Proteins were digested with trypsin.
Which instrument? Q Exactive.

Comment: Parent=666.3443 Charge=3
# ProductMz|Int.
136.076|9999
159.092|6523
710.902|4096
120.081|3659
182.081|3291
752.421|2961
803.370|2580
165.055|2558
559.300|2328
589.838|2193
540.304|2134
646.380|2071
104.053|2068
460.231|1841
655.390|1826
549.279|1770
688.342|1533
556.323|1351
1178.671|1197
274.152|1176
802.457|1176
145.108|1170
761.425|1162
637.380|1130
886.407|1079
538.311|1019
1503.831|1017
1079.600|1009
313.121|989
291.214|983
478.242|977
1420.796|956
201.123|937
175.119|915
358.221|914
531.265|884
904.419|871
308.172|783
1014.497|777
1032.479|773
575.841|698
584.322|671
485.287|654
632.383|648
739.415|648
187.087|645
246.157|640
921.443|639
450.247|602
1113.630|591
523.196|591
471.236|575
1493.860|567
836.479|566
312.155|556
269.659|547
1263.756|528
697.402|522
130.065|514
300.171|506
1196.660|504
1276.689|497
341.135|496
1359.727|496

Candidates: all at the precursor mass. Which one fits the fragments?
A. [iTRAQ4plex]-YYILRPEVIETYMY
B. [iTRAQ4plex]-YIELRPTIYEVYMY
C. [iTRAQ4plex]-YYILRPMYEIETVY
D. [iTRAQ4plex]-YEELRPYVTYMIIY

Choice A, [iTRAQ4plex]-YYILRPEVIETYMY.

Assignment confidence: 99%
Ions assigned:
Imm-M	104.053
Imm-Y	136.076
whole tag	145.108
y1	182.081
b1	308.172
y2	313.121
b2	471.236
b7^2+	540.304
a3	556.323
b3	584.322
b8^2+	589.838
b9-H2O^2+	637.380
b9^2+	646.380
b4	697.402
b10^2+	710.902
b11-H2O^2+	752.421
b11^2+	761.425
b5-NH3	836.479
b7	1079.600
b8	1178.671
b10	1420.796
b11-H2O	1503.831